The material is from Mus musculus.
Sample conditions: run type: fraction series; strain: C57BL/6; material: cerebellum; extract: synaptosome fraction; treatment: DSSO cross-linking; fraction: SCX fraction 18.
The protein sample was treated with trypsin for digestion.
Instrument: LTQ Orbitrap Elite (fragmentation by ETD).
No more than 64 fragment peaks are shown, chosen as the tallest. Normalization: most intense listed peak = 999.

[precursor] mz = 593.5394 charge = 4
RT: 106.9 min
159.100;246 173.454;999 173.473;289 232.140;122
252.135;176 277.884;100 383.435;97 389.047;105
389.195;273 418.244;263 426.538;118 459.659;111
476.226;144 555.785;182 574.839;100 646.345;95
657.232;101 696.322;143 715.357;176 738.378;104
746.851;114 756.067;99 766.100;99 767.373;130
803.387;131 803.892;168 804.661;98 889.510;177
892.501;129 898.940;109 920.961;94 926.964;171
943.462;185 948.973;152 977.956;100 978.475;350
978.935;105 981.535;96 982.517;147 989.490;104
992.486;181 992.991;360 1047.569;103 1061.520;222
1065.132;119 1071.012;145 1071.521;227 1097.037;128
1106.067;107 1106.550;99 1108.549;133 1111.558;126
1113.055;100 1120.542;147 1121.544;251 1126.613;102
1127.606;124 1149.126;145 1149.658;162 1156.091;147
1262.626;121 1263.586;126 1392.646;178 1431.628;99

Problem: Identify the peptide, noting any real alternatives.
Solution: YAHSSPWPAFTETIHPDSVTK
Confidence in the match: very high

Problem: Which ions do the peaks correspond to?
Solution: 992.991 is z18++ iso1, 389.195 is c3, 418.244 is z4, 1121.544 is c20++, 1071.521 is c19++ iso1, 555.785 is z10++, 992.486 is z18++, 252.135 is c2, 715.357 is z13++, 803.892 is c14++ iso1, 948.973 is z17++, 982.517 is z9+H, 1071.012 is c19++, 476.226 is c4, 696.322 is c12++, 803.387 is c14++, 767.373 is z7, 232.140 is z2, 746.851 is c13++, 977.956 is c17++, 646.345 is y6

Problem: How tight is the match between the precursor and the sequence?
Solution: +0.2 ppm, based on a calculated m/z of 593.5393.